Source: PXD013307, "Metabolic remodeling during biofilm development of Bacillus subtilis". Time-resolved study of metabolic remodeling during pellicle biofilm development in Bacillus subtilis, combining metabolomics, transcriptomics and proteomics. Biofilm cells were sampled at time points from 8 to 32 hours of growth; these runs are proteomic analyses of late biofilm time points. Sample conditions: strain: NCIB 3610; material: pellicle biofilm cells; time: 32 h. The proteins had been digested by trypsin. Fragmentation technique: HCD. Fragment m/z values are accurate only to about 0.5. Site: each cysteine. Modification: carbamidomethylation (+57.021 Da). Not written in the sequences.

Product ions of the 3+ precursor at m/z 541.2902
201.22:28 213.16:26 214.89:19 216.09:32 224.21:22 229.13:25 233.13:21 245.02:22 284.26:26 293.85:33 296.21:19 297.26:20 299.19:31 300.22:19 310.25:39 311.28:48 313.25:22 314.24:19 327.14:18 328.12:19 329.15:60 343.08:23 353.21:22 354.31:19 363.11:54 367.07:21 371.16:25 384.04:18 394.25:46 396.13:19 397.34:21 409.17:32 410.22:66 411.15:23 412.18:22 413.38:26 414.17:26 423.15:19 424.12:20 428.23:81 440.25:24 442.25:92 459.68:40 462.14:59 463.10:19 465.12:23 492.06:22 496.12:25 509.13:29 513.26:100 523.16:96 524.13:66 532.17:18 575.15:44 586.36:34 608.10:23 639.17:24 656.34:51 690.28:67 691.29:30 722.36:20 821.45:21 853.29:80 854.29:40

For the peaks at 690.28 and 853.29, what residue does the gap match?
A residue mass of 163.06, that of tyrosine (Y), matches the observed gap of 163.01.

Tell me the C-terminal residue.
Arginine, written R.

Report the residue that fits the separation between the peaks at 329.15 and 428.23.
Between the peaks lies a gap of 99.08, matching valine (V), for which the residue mass is 99.07.

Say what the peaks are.
y3 +STR = 363.11, y4 +V = 462.14, y5 +L = 575.15, y6 +D = 690.28, y7 +Y = 853.29, b2 +TN = 216.09, b3 +L = 329.15, b4 +V = 428.23, b6 +NN = 656.34, y4 13C = 463.10, y6 13C = 691.29, y7 13C = 854.29

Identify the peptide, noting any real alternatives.
1) TNLVNNIYDLVSTR (confidence 99%)

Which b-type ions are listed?
b2, b3, b4 and b6.

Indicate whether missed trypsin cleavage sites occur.
No missed sites.

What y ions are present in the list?
y3, y4, y5, y6 and y7.

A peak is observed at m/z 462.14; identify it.
The ion y4 accounts for m/z 462.14: the last 4 residues (VSTR), charge 1+.